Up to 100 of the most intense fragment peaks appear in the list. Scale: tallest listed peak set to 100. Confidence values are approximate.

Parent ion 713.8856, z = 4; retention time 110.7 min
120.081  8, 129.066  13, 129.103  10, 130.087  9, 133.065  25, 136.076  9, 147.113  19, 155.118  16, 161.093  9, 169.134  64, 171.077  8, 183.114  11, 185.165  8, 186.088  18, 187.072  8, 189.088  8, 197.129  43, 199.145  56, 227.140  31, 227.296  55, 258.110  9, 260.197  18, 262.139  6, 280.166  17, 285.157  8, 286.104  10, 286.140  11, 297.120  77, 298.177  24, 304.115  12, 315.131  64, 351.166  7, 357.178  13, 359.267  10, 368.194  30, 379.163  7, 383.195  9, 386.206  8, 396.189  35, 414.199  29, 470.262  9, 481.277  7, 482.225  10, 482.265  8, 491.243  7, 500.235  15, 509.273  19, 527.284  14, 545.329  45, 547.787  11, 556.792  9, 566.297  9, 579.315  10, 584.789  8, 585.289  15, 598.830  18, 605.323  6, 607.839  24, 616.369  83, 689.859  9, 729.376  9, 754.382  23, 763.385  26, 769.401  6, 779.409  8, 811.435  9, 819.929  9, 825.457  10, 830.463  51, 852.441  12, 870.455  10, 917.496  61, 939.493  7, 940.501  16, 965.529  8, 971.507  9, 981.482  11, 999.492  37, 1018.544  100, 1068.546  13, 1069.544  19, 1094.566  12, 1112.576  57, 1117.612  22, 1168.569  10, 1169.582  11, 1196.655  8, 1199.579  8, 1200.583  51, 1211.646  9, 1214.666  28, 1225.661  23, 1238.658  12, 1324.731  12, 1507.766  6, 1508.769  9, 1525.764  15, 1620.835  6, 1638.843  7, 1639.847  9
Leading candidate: EGQVIGYLHQLGTELPVTSDVAGEVLK
P(correct): 90%
Precursor mass error: +5.8 ppm
Explained intensity: 64%
Cleavages seen: 17 of 26
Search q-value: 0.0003
Precursor neutral mass: 2851.513 Da
Order taken from the database: E1-G2, G6-L11, G12-E14, G23-E24
Fragment ions: y10 at 1018.544, y6 at 616.369, b3-H2O at 297.120, internal PV-CO at 169.134, b3 at 315.131, y9 at 917.496, y8 at 830.463, y5 at 545.329, internal PV at 197.129, b4-H2O at 396.189, b4 at 414.199, y12 at 1214.666, b14^2 at 763.385, internal PVT at 298.177, y12^2 at 607.839, b14-H2O^2 at 754.382, y11 at 1117.612, b20^2 at 1069.544, y1 at 147.113, b5-H2O at 509.273, internal GQ at 186.088, y12-H2O^2 at 598.830, y2 at 260.197, internal PVT-H2O at 280.166, internal PVTSD at 500.235, b14 at 1525.764, b5 at 527.284, internal VAGE at 357.178, internal AG at 129.066, b11 at 1238.658, y25-H2O^2 at 1324.731, internal TSD at 304.115, internal DVA at 286.140, internal TSD-H2O at 286.104, y3 at 359.267, y1-H2O at 129.103, b6-H2O at 566.297, internal TS-CO at 161.093, b15 13C at 1639.847, y23-NH3^2 at 1211.646, immonium Y at 136.076, internal AGE at 258.110, b13-H2O^2 at 689.859, y1-NH3 at 130.087, b14-H2O 13C at 1508.769, b15^2 at 819.929, internal TS-H2O at 171.077, b2 at 187.072, a4 at 386.206, internal GQV at 285.157, internal TS at 189.088, y12-H2O at 1196.655, b15 at 1638.843, b15-H2O at 1620.835, b14-H2O at 1507.766

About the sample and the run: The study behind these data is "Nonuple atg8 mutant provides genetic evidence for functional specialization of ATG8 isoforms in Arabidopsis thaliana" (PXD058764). The origin of the sample is Arabidopsis thaliana. Recorded for this sample: strain: Col-0; material: seedlings, 7-day-old; extract: streptavidin pull-down of biotinylated proteins, on-bead trypsin digest. Digestion of the proteins employed trypsin. Acquisition: HCD on Orbitrap Exploris 480.